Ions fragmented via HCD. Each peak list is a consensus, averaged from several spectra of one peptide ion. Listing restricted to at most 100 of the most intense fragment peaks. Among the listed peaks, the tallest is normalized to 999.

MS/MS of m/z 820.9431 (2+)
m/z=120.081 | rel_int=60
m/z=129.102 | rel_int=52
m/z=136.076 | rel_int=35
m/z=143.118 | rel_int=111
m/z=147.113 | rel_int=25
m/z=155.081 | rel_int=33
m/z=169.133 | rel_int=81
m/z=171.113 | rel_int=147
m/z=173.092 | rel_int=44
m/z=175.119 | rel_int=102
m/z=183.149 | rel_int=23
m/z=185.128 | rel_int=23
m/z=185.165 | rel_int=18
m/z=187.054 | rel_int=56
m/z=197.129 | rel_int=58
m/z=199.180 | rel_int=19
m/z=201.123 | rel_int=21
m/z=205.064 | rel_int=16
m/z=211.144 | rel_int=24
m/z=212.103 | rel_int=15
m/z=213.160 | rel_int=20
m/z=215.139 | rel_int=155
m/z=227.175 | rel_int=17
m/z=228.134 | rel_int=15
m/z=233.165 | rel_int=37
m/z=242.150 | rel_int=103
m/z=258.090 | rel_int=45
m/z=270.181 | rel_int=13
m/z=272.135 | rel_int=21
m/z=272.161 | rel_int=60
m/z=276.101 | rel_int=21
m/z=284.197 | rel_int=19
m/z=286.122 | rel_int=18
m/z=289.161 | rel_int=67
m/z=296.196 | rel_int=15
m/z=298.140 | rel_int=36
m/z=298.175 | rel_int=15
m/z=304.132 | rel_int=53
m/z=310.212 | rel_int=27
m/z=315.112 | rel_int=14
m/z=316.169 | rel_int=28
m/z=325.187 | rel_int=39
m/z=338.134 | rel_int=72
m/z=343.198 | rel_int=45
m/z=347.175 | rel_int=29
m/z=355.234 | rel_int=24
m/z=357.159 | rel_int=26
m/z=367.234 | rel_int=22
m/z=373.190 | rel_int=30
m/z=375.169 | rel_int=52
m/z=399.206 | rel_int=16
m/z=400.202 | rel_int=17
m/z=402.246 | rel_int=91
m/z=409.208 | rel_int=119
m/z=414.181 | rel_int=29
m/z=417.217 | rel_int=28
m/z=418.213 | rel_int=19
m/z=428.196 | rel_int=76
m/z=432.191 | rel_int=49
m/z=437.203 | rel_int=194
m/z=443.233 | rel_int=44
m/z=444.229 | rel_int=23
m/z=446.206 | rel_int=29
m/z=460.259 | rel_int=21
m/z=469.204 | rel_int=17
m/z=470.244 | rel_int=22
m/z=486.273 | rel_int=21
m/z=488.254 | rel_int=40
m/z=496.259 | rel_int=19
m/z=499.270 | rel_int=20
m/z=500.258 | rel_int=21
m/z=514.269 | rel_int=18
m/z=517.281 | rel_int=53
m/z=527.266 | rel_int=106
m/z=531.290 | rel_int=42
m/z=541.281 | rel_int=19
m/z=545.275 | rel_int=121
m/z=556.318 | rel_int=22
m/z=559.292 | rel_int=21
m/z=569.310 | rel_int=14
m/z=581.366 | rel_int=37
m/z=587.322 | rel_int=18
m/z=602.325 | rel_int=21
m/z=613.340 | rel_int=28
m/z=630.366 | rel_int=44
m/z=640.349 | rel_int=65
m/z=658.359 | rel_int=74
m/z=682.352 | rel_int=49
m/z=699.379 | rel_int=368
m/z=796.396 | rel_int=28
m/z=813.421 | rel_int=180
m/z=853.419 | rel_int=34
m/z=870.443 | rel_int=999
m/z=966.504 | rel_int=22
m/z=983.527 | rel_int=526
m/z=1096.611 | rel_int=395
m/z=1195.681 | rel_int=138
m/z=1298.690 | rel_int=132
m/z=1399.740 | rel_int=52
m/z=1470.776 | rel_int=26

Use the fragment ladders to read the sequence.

The precursor ion at m/z 820.9431 carries charge 2+, so its neutral mass is 1639.872 Da.

y ladder, starting at 19.018 for water plus a proton, read from the C-terminus:
y1 175.119: +156.101 = R
y2 289.161: +114.042 = N
y3 402.246: +113.085 = L/I
y4 531.290: +129.044 = E
y5 602.325: +71.035 = A
y6 699.379: +97.054 = P
y7 813.421: +114.042 = N
y8 870.443: +57.022 = G
y9 983.527: +113.084 = L/I
y10 1096.611: +113.084 = L/I
y11 1195.681: +99.070 = V
Delta (MH+ - last y): 445.20 = an unread stretch

b ions: N-terminus first, starting mass one proton (1.007):
b2 185.128: +184.121 = a gap that could be A + L/I
b4 446.206: +261.078 = a gap that could be M(+15.99) + N
b5 545.275: +99.069 = V
b6 658.359: +113.084 = L/I

That gives <184.121><261.078>VLLGNPAELNR; these steps do not settle the rest. L = Leu or Ile.

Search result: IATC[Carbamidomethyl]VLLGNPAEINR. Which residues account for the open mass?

184.121 = IA (calculated 184.121)
261.078 = TC[Carbamidomethyl] (calculated 261.078)
Its calculated mass is 1639.872 Da, and the precursor gives 1639.872.

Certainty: 99%
Assignments:
- y8, 870.443
- y9, 983.527
- y10, 1096.611
- y6, 699.379
- y7, 813.421
- int(LG), 171.113
- y11, 1195.681
- b5, 545.275
- int(LG-CO), 143.118
- b5-H2O, 527.266
- y1, 175.119
- y3, 402.246
- b4-H2O, 428.196
- b6, 658.359
- y2, 289.161
- b6-H2O, 640.349
- a5, 517.281
- y6-NH3, 682.352
- int(ATC[Carbamidomethyl]V), 432.191
- int(AT), 173.092
- a6, 630.366
- y4, 531.290
- int(PAE), 298.140
- y8-NH3, 853.419
- int(AT-H2O), 155.081
- int(C[Carbamidomethyl]VL), 373.190
- b4, 446.206
- y7-NH3, 796.396
- b2, 185.128
- y9-NH3, 966.504
- int(C[Carbamidomethyl]VLL), 486.273
- y5, 602.325
- y2-NH3, 272.135
- int(VL), 213.160
- int(LLG), 284.197
- a4, 418.213
- int(LL-CO), 199.180
- int(VL-CO), 185.165
- int(LL), 227.175
- int(IN), 228.134
- int(NP), 212.103